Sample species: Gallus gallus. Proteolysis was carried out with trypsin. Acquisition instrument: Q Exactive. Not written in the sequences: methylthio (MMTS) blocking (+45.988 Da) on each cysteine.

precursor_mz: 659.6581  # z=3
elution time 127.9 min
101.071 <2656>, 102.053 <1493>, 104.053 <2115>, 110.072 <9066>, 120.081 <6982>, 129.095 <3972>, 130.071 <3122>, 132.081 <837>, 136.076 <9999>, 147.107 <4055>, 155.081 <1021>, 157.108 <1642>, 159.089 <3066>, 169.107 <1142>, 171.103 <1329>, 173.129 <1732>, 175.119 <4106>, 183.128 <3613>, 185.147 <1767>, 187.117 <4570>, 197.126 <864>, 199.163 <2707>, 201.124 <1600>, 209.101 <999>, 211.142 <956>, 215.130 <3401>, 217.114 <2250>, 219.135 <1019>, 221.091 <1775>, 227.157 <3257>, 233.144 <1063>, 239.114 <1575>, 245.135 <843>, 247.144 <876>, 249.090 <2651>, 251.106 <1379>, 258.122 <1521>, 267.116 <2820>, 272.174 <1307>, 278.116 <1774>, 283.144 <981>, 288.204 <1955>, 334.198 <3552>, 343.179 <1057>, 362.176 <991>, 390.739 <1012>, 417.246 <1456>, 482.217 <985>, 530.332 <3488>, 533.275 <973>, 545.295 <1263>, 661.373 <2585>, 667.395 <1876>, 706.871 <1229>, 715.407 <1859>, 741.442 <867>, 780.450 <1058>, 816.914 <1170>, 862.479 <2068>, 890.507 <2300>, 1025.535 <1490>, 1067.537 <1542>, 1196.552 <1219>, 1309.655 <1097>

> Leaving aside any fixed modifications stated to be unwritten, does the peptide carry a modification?
Modifications to report: none.

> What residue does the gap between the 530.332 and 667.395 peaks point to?
The residue matching the gap of 137.063 is histidine (H), residue mass 137.059.

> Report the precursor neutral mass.
With 1.00728 as the proton mass, (m/z − 1.00728) × 3 = 1975.952 Da.

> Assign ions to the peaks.
- 175.119: y1+ +R
- 288.204: y2+ +L
- 417.246: y3+ +E
- 530.332: y4+ +L
- 667.395: y5+ +H
- 334.198: y5++
- 390.739: y6++ +L
- 1067.537: y9+ +GDD
- 1309.655: y11+ +LE
- 816.914: y13++ +HW
- 482.217: b4+
- 157.108: y1-H2O+
- 110.072: immonium H
- 159.089: immonium W

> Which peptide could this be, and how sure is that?
GWTHWLEGDDLHLELR (99%)